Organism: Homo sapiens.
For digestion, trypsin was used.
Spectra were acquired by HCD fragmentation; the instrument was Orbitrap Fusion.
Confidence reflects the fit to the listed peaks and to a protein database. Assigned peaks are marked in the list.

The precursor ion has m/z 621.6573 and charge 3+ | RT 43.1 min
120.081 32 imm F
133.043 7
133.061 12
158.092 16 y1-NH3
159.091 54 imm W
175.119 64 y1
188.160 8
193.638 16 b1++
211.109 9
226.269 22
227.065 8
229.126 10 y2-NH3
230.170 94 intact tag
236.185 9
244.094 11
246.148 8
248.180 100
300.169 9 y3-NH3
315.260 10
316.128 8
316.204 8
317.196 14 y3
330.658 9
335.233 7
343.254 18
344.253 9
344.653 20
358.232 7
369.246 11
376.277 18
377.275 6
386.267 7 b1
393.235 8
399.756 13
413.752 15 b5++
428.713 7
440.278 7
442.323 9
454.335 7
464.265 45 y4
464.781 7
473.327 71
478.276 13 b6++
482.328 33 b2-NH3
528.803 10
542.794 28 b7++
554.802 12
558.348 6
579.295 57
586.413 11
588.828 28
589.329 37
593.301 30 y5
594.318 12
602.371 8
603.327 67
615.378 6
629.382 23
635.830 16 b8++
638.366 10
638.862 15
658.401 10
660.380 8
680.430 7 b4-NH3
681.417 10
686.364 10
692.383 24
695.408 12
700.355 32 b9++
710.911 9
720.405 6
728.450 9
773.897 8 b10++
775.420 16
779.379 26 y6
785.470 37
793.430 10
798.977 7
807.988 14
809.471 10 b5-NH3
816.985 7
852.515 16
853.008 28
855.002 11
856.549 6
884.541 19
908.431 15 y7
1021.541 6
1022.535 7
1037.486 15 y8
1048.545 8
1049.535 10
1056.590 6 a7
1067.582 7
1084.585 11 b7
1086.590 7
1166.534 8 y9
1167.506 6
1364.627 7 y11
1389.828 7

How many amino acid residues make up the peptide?
13 residues.

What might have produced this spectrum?
- (tmt)-RLPTEEEWEFAAR 99%

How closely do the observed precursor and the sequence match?
Taking 621.6581 as the calculated m/z, the error equals -1.3 ppm.

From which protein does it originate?
Inactive C-alpha-formylglycine-generating enzyme 2 (SUMF2, Q8NBJ7), residues 162 to 174.

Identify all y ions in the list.
y1, y3, y4, y5, y6, y7, y8, y9 and y11.